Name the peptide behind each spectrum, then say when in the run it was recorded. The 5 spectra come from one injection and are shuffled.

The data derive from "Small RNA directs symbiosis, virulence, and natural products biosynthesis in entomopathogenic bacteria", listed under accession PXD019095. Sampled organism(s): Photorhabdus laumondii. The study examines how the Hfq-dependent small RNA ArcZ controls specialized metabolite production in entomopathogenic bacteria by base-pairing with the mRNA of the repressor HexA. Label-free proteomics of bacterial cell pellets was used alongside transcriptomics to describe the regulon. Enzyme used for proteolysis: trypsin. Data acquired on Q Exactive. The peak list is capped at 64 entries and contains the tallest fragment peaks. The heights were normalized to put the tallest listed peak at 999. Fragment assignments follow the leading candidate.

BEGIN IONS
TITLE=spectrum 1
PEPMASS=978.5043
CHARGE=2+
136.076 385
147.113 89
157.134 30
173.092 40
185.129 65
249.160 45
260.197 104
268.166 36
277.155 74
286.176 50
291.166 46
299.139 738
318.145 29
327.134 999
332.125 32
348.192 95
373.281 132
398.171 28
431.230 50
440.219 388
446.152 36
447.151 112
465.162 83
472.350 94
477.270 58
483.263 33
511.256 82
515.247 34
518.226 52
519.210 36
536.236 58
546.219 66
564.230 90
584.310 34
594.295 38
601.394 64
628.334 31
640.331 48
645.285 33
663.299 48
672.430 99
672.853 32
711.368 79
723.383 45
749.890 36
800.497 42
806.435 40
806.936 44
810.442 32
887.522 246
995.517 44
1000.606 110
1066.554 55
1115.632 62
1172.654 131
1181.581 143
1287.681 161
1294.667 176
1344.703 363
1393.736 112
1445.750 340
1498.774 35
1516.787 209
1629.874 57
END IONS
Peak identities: immonium Y 136.08; y1 147.11; int(LA-CO) 157.13; int(AT) 173.09; int(LA) 185.13; int(YL-CO) 249.16; y2 260.20; int(LAT-H2O) 268.17; int(YL) 277.16; int(LAT) 286.18; a2 299.14; b2 327.13; int(YLA) 348.19; y3 373.28; b3 440.22; y4 472.35; a4 483.26; b4 511.26; b5-H2O 594.30; y5 601.39; y6 672.43; y13++ 672.85; y14++ 723.38; y15-H2O++ 749.89; y16-H2O++ 806.44; y16-H2O++ isotope 806.94; y8 887.52; y9 1000.61; y10 1115.63; y11 1172.65; y12 1287.68; y13 1344.70; y14 1445.75; y15-H2O 1498.77; y15 1516.79; y16 1629.87
Leading candidate: YYLATGN[Deamidated]GDISQAEVLLK
Match probability: 99%
tR = 57.0 min

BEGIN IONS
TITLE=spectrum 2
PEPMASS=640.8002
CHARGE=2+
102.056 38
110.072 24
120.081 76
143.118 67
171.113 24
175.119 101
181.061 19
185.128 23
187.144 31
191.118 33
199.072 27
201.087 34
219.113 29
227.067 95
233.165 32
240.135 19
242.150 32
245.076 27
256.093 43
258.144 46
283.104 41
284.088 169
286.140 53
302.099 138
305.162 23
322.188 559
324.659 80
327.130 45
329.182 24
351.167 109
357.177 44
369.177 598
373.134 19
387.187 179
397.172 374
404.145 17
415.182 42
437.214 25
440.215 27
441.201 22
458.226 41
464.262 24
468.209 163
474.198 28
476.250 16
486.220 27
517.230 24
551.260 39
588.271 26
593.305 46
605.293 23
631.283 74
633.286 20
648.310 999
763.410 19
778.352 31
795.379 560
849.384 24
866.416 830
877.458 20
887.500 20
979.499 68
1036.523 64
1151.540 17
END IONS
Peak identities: a1 102.06; immonium F 120.08; int(GI-CO) 143.12; int(GI) 171.11; y1 175.12; int(IA) 185.13; int(AF-CO) 191.12; int(AF) 219.11; b2-H2O 227.07; int(GIA) 242.15; b2 245.08; b3-H2O 284.09; int(N[Deamidated]GI) 286.14; b3 302.10; y2-NH3 305.16; y2 322.19; y5++ 324.66; int(PND) 327.13; int(N[Deamidated]GIA) 357.18; a4 387.19; b4-H2O 397.17; b4 415.18; y3 437.21; a5 458.23; b5-H2O 468.21; int(FPND) 474.20; b5 486.22; y4 551.26; a6 605.29; y5-NH3 631.28; b6 633.29; y5 648.31; y6-NH3 778.35; y6 795.38; y7-NH3 849.38; y7 866.42; y8 979.50; y9 1036.52; y10 1151.54
Leading candidate: EN[Deamidated]GIAFPNDFR
Match probability: 99%
tR = 45.7 min

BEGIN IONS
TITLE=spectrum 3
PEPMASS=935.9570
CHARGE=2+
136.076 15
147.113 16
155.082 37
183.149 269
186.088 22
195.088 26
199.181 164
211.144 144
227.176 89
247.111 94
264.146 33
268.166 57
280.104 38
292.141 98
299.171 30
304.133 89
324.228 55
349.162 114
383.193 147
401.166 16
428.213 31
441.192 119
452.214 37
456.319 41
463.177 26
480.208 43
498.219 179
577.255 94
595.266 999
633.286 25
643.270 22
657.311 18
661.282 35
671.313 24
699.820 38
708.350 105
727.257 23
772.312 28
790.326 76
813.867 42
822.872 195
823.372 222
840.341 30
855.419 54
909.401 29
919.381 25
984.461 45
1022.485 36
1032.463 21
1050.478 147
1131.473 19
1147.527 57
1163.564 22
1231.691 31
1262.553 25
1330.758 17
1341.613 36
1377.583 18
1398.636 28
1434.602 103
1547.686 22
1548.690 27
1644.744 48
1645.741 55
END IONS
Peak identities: immonium Y 136.08; int(PG) 155.08; int(LP-CO) 183.15; int(GH) 195.09; a2 199.18; int(LP) 211.14; b2 227.18; y2 247.11; int(PLG) 268.17; int(PGH) 292.14; y3 304.13; b3 324.23; int(PGHG) 349.16; int(PLGD) 383.19; int(LGDD) 401.17; y8++ 428.21; y4 441.19; y5 498.22; y6 595.27; int(PLGDDY) 661.28; y7 708.35; y15-H2O++ 813.87; y15++ 822.87; y15++ isotope 823.37; y8 855.42; y9 984.46; y10 1147.53; b10 1163.56; y11 1262.55; y12 1377.58; y13 1434.60; y14 1547.69; y14 isotope 1548.69; y15 1644.74; y15 isotope 1645.74
Leading candidate: LLPLGDDYEFIPGHGPM
Match probability: 99%
tR = 67.2 min

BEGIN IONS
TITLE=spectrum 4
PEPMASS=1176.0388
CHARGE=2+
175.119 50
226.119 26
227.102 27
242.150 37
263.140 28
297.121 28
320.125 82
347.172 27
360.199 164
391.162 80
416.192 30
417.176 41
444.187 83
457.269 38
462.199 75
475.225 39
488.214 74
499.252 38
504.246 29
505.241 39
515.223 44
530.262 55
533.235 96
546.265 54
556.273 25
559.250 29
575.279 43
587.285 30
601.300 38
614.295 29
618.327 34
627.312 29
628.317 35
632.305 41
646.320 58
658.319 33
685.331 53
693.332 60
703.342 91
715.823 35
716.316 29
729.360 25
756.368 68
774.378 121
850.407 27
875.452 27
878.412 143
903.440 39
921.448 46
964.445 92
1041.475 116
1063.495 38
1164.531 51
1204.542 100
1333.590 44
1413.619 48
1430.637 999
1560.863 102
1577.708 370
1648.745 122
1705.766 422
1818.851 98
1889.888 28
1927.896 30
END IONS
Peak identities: y1 175.12; int(PE) 227.10; int(ALG) 242.15; int(FGN[Deamidated]) 320.13; b4 347.17; y3 360.20; int(AFGN[Deamidated]) 391.16; b5-H2O 444.19; b5 462.20; y4 475.23; a6 505.24; b6-H2O 515.22; b6 533.24; y5 546.27; a7 618.33; b7-H2O 628.32; b7 646.32; b8-H2O 685.33; y6 693.33; b8 703.34; y12++ 715.82; y12++ isotope 716.32; b9-H2O 756.37; b9 774.38; y8 878.41; b10-H2O 903.44; b10 921.45; y9 1041.48; y10 1204.54; y11 1333.59; y12-NH3 1413.62; y12 1430.64; y13 1577.71; y14 1648.75; y15 1705.77; y16 1818.85; y17 1889.89
Leading candidate: AAFGN[Deamidated]ALGAFPEYYGQFADNAR
Match probability: 99%
tR = 66.7 min

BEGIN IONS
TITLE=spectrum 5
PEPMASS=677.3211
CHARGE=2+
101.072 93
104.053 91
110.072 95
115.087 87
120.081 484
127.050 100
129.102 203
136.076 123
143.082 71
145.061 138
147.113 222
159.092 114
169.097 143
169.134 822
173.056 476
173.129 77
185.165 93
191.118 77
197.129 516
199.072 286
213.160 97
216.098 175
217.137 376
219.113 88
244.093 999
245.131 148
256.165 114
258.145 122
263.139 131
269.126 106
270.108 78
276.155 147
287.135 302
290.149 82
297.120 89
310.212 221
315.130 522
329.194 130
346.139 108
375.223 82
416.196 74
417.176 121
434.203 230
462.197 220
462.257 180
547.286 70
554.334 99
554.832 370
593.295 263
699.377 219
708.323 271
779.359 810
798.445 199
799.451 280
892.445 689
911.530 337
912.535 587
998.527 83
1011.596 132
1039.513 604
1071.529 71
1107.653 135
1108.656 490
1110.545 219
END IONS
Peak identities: immonium M 104.05; int(AA-CO) 115.09; immonium F 120.08; y1-H2O 129.10; int(AA) 143.08; a2 145.06; y1 147.11; b2 173.06; int(AF-CO) 191.12; a3 216.10; int(AF) 219.11; b3 244.09; y2-H2O 258.15; y2 276.16; a4 287.14; int(AAF) 290.15; b4-H2O 297.12; b4 315.13; y3 375.22; a5 434.20; b5 462.20; y4 462.26; y5 593.30; y6 708.32; y7 779.36; y8 892.45; y9 1039.51; y10 1110.55
Leading candidate: N[Deamidated]GAAFLADMSVEK
Match probability: 98%
tR = 55.3 min